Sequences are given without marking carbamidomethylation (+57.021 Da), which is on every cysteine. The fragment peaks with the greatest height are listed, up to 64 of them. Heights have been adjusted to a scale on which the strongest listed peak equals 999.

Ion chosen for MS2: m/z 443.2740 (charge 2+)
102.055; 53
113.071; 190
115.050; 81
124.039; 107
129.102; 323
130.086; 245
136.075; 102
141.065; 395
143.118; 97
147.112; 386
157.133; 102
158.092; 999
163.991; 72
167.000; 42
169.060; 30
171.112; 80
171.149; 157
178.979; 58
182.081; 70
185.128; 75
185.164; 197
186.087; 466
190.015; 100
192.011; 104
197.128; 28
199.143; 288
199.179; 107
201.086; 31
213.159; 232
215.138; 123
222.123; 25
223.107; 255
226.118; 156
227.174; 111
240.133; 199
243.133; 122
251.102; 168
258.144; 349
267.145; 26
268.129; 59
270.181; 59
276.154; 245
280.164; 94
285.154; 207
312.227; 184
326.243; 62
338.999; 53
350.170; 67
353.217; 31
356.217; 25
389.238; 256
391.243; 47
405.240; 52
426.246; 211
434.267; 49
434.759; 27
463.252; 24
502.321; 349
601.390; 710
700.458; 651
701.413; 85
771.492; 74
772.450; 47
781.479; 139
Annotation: 102.055 imm(E), 129.102 y1-18, 130.086 y1-17, 143.118 internal AV-28, 147.112 y1, 158.092 a2, 169.060 b2-17, 171.112 internal AV, 171.149 internal VV-28, 185.164 internal VL-28, 186.087 b2, 199.143 internal VV, 199.179 internal LL-28, 213.159 internal VL, 215.138 internal LE-28, 227.174 internal LL, 243.133 internal LE, 258.144 y2-18, 267.145 b3-18, 268.129 b3-17, 270.181 internal AVV, 276.154 y2, 285.154 b3, 312.227 internal VVL, 326.243 internal VLL, 356.217 internal LLE, 389.238 y3, 434.267 parent-18^2+, 434.759 parent-17^2+, 502.321 y4, 601.390 y5, 700.458 y6, 771.492 y7
Ranked matches:
- NAVVLLEK [secure]
Modifications: none; Chemical formula: C40H72N10O12; Intensity explained: 70%; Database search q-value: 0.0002; Neutral mass: 884.533 Da

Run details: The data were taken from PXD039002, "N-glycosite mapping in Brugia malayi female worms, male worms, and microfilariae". Sample from Brugia malayi. Experimental condition: material: whole worms; time: adult female; treatment: PNGase F deglycosylation in 18O water; extract: total tryptic peptides (no enrichment). Proteolysis: trypsin. The measurements used Q Exactive as the mass spectrometer and HCD for fragmentation.